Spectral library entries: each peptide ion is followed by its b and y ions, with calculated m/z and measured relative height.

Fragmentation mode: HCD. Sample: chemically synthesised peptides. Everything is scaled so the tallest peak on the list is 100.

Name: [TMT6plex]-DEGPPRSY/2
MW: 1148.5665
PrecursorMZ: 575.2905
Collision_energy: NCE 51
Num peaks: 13
182.081 8 y1
269.113 2 y2
345.197 33 b1
425.214 1 y3
441.238 1 b6(2+)
474.240 41 b2
522.267 4 y4
531.261 100 b3
619.320 4 y5
628.314 6 b4
676.341 13 y6
725.367 1 b5
805.384 7 y7

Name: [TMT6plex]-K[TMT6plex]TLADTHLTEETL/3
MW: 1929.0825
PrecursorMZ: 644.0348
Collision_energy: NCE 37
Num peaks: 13
132.102 8 y1
233.150 12 y2
294.218 6 b1(2+)
344.742 5 b2(2+)
401.284 5 b3(2+)
436.802 4 b4(2+)
494.316 100 b5(2+)
544.839 97 b6(2+)
613.369 57 b7(2+)
669.911 12 b8(2+)
801.560 2 b3
987.624 9 b5
1088.672 11 b6

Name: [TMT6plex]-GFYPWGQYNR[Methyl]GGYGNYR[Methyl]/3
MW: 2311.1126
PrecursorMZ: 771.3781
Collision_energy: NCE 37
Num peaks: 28
189.135 58 y1
287.192 30 b1
352.198 6 y2
434.260 62 b2
466.241 2 y3
485.746 2 y8(2+)
523.262 8 y4
542.768 1 y9(2+)
597.323 100 b3
624.299 2 y10(2+)
686.326 5 y5
688.329 1 y11(2+)
694.376 4 b4
716.839 3 y12(2+)
743.347 10 y6
785.394 2 b11(2+)
800.369 39 y7
809.879 2 y13(2+)
858.406 12 y14(2+)
880.456 8 b5
895.436 2 b13(2+)
923.947 4 b14(2+)
937.477 11 b6
939.937 3 y15(2+)
980.968 7 b15(2+)
1065.536 8 b7
1228.599 2 b8
1342.642 4 b9

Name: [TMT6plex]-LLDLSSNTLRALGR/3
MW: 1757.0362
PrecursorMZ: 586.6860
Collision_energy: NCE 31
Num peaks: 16
175.119 20 y1
232.140 10 y2
416.262 10 y4
456.338 5 b2
537.804 10 y10(2+)
571.365 65 b3
572.363 35 y5
594.346 100 y11(2+)
651.860 10 y12(2+)
671.898 5 b10(2+)
684.449 15 b4
708.402 25 y13(2+)
763.959 5 b12(2+)
771.481 10 b5
792.470 25 b13(2+)
858.513 5 b6

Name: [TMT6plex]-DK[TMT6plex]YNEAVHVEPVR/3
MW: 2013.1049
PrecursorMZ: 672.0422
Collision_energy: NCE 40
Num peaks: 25
175.119 100 y1
274.187 5 y2
345.197 19 b1
351.731 5 b2(2+)
368.709 14 y6(2+)
371.240 56 y3
490.284 17 b4(2+)
500.283 15 y4
554.806 58 b5(2+)
590.324 74 b6(2+)
599.351 30 y5
639.858 60 b7(2+)
708.388 19 b8(2+)
736.410 33 y6
822.443 8 b10(2+)
835.478 30 y7
906.516 18 y8
920.504 9 b12(2+)
979.561 5 b4
1035.558 5 y9
1108.604 15 b5
1149.601 10 y10
1179.641 18 b6
1278.709 12 b7
1312.664 9 y11

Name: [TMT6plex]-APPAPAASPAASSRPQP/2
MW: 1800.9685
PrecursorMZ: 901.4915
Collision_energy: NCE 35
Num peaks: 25
301.207 60 b1
341.182 5 y3
398.260 9 b2
455.741 1 y9(2+)
566.350 11 b4
584.315 2 y5
618.820 10 y13(2+)
654.339 2 y14(2+)
671.347 2 y6
702.865 8 y15(2+)
731.404 5 b14(2+)
734.440 1 b6
742.384 4 y7
751.392 100 y16(2+)
805.477 2 b7
813.421 2 y8
843.960 1 b16(2+)
910.474 17 y9
997.506 9 y10
1068.543 5 y11
1139.580 5 y12
1236.633 27 y13
1307.670 6 y14
1404.723 11 y15
1501.776 22 y16

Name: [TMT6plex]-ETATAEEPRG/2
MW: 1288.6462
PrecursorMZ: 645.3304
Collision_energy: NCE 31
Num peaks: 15
329.193 100 y3
359.213 13 b1
458.236 16 y4
460.260 4 b2
531.298 4 b3
587.278 2 y5
607.814 9 b9(2+)
632.345 7 b4
658.315 2 y6
703.382 5 b5
759.363 3 y7
830.400 4 y8
832.425 25 b6
931.448 9 y9
961.468 62 b7

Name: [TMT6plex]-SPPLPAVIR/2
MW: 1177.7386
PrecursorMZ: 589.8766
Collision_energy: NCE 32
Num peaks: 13
175.119 36 y1
278.184 2 y5(2+)
288.203 4 y2
317.202 80 b1
383.253 2 y7(2+)
431.779 37 y8(2+)
555.361 11 y5
624.392 25 b4
765.498 13 y7
792.482 15 b6
862.551 100 y8
891.550 17 b7
1004.634 12 b8

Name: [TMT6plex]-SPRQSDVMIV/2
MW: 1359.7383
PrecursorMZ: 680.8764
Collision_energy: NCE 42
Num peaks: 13
118.086 1 y1
231.170 4 y2
317.202 7 b1
393.227 2 b5(2+)
450.740 100 b6(2+)
500.275 14 b7(2+)
565.795 12 b8(2+)
570.356 2 b3
622.337 2 b9(2+)
900.474 18 b6
999.542 6 b7
1044.551 2 y9
1130.583 3 b8

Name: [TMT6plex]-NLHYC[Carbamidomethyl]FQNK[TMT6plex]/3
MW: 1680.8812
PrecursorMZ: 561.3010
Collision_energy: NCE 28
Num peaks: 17
297.682 60 b3(2+)
376.276 42 y1
379.213 36 b4(2+)
457.297 25 b2
459.229 100 b5(2+)
463.242 11 y5(2+)
490.319 92 y2
532.763 42 b6(2+)
544.773 14 y6(2+)
594.356 90 b3
596.792 36 b7(2+)
618.377 61 y3
653.814 13 b8(2+)
757.419 17 b4
765.446 57 y4
917.450 9 b5
925.476 36 y5

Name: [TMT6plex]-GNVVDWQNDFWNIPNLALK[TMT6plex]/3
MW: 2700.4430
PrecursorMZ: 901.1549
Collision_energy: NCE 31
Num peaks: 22
376.276 21 y1
442.792 15 y6(2+)
489.360 20 y2
500.303 7 b3
560.397 20 y3
599.371 19 b4
673.481 7 y4
714.398 31 b5
787.524 6 y5
837.464 1 y12(2+)
884.577 100 y6
900.478 15 b6
997.661 4 y7
1028.536 13 b7
1111.704 7 y8
1142.579 5 b8
1257.606 15 b9
1297.783 3 y9
1404.675 15 b10
1590.754 2 b11
1704.797 4 b12
1817.881 2 b13

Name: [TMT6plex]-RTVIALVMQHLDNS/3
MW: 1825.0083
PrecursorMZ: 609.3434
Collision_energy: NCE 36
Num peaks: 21
220.093 3 y2
244.163 2 b2(2+)
293.697 3 b3(2+)
350.239 4 b4(2+)
385.758 11 b5(2+)
442.300 22 b6(2+)
448.204 2 y4
491.834 50 b7(2+)
557.354 44 b8(2+)
585.263 6 y5
621.384 100 b9(2+)
689.913 11 b10(2+)
699.471 2 b4
770.509 5 b5
803.969 3 b12(2+)
844.362 2 y7
883.593 7 b6
943.430 1 y8
982.661 7 b7
1113.702 9 b8
1241.760 6 b9